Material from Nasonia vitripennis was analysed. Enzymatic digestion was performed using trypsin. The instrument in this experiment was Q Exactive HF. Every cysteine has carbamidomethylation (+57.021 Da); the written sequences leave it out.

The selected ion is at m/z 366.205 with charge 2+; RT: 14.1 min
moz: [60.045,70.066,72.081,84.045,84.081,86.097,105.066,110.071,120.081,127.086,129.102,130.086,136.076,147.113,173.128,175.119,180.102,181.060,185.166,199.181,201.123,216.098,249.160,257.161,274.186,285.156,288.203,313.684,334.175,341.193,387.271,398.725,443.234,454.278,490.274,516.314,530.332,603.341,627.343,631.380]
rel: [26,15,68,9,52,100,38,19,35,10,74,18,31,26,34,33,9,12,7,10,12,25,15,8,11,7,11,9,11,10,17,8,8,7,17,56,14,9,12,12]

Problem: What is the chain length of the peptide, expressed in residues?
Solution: It has 7 residues.

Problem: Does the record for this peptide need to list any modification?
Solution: No modification to report.

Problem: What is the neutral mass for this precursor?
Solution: Taking the proton mass 1.00728 off the m/z and then multiplying by 2 gives 730.395 Da.

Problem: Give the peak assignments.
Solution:
ion	m/z
y1 +R	175.119
y2 +V	274.186
y3 +L	387.271
y4 +E	516.314
b3 +TGG	216.098
y2-17	257.161
immonium V	72.081
immonium E-18	84.045
immonium L/I	86.097

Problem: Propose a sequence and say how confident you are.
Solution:
1. TGGELVR, probability 90%

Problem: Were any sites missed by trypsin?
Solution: No missed cleavages.

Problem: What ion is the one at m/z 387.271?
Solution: You are looking at y3 at m/z 387.271, which corresponds to the last 3 residues (LVR), charge 1+.

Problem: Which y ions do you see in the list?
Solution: y1, y2, y3 and y4.

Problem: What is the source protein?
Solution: Still life (A0A7M7QWI7), residues 139 to 145.